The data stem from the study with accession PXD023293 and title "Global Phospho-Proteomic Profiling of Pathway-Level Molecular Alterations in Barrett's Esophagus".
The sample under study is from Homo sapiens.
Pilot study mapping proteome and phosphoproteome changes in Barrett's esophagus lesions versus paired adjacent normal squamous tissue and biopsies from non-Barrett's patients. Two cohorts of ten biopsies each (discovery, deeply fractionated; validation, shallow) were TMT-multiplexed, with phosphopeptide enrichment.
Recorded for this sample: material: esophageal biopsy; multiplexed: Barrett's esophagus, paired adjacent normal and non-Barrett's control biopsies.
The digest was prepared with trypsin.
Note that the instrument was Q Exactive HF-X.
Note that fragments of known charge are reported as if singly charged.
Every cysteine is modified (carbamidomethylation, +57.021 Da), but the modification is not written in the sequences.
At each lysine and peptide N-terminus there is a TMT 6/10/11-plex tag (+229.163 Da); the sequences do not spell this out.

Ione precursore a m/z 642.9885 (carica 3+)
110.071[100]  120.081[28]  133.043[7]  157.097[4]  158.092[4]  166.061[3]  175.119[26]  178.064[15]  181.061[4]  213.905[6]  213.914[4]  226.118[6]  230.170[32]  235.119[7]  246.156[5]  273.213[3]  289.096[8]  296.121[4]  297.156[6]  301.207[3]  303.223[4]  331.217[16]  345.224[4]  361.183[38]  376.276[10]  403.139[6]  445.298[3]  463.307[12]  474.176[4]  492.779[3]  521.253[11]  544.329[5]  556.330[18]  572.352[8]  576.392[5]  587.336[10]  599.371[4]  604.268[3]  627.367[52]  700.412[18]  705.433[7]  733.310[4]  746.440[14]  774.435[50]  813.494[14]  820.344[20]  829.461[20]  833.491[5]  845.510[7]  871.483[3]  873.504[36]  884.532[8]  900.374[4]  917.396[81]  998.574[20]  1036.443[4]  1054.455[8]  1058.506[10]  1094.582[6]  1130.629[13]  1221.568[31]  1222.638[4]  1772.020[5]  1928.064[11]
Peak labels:
y_1+ +R: 175.12
y_3+ +GE: 361.18
y_5+ +QD: 604.27
y_6+ +E: 733.31
y_7+ +S: 820.34
y_8+ +P: 917.40
y_9+ +H: 1054.46
b_1+ +T: 331.22
b_3+ +PQ: 556.33
b_4+ +A: 627.37
b_5+ +F: 774.44
b_6+ +V: 873.50
y_1-NH3+: 158.09
y_8-NH3+: 900.37
y_9-H2O+: 1036.44
a_1+: 303.22
a_4+: 599.37
a_5+: 746.44
a_6+: 845.51
internal PQ: 226.12
internal HP: 235.12
internal PQA: 297.16
H immonium: 110.07
F immonium: 120.08
intact tag: 230.17
Possible identities:
1. TPQAFVHPSEQDGER [0.99]
Formula: C80[13C]4H128N23[15N]O28; Theoretical neutral mass: 1925.9434 Da; Precursor error: +0.1 ppm; Explained intensity: 64%; Cleavages seen: 11 of 14; Source protein: tRNA (guanine(6)-N(2))-methyltransferase THUMP3 (THUMPD3, Q9BV44); Protein positions: 485-499; Species: Homo sapiens; Precursor neutral mass: 1925.944 Da; Stretches of unproven order: P2-Q3, Q11-D12, G13-E14